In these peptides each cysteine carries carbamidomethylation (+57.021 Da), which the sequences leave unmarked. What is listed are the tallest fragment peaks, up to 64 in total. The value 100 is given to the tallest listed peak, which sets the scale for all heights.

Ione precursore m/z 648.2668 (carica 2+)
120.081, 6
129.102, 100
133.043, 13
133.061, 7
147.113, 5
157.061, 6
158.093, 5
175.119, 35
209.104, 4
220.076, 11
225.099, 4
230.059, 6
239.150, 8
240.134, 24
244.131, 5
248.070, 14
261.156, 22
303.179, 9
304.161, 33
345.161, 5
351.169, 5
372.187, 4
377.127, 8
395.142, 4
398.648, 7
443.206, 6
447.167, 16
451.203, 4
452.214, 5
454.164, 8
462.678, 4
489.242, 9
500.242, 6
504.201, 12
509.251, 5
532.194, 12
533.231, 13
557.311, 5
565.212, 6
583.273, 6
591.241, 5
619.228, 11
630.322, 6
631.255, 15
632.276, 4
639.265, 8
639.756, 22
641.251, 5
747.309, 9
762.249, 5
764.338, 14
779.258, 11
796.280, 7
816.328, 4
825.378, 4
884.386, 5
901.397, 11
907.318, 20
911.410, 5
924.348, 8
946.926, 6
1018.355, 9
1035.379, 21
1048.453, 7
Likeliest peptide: CSFHSCQQKN
Estimated confidence: 99%
Other candidates: nothing close
Chemical formula: C51H78N18O18S2 | Theoretical neutral mass: 1294.5183 Da | Precursor error: +0.6 ppm | Share of listed intensity explained: 41% | Bond coverage: 8 of 9 | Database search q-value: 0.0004 | Observed mass: 1294.519 Da | Termini: one end was not made by the enzyme
Fragment assignments: y1 at 133.06; y2 at 261.16; y6 at 764.34; y7 at 901.40; y7^2+ at 451.20; y8 at 1048.45; b2 at 248.07; b3 at 395.14; b4 at 532.19; b5 at 619.23; b6 at 779.26; b7 at 907.32; b7^2+ at 454.16; b8 at 1035.38; y2-17 at 244.13; y3-17 at 372.19; y4-17 at 500.24; y6-17 at 747.31; b2-18 at 230.06; b3-18 at 377.13; b8-17 at 1018.36; a1 at 133.04; a2 at 220.08; a4 at 504.20; parent-18^2+ at 639.27; parent-17^2+ at 639.76; imm F at 120.08

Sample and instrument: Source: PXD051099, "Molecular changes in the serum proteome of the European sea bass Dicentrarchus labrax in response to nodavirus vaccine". The biological material was derived from Dicentrarchus labrax. Sample conditions: material: blood serum. Peptides were produced with trypsin as the protease. Instrument: Orbitrap Exploris 480.